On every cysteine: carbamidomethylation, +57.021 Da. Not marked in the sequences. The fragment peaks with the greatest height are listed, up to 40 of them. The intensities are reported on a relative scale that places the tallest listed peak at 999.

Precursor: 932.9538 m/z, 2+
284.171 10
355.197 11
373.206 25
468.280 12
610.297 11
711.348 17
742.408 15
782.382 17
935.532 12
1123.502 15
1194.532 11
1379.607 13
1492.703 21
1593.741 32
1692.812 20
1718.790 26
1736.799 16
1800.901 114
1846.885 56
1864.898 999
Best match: ATVTLGQAGM[Oxidation]HATYYHK
P(correct): 99%
Modified residues: oxidation on M10 | Error: -0.4 ppm | Share of listed intensity explained: 86% | Backbone bonds with an ion: 11 of 16 | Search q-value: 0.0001 | Source protein: Mitochondrial import receptor subunit TOM40 homolog (Tomm40, Q9QYA2) | Measured neutral mass: 1863.893 Da | Cleavage: one end was not made by the enzyme | Residues whose order the peaks leave open: A1-T2, G6-Q7, G9-H11
Peak labels:
284.171 10 y2
355.197 11 b4-H2O
373.206 25 b4
468.280 12 b5-H2O
610.297 11 y4
711.348 17 y5
742.408 15 b8
782.382 17 y6
935.532 12 unassigned
1123.502 15 y9
1194.532 11 y10
1379.607 13 y12
1492.703 21 y13
1593.741 32 y14
1692.812 20 y15
1718.790 26 b16
1736.799 16 unassigned
1800.901 114 unassigned
1846.885 56 unassigned
1864.898 999 p

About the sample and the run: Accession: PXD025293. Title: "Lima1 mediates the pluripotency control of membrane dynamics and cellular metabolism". The sample was prepared from Mus musculus. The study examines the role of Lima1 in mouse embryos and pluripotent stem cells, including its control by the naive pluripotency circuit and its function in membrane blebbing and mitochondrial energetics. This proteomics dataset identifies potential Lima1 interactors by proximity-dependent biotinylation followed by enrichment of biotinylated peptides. The peptides result from digestion with trypsin. MS used: timsTOF Pro. Fragment m/z values are singly charged equivalents where a charge could be assigned, and as recorded otherwise.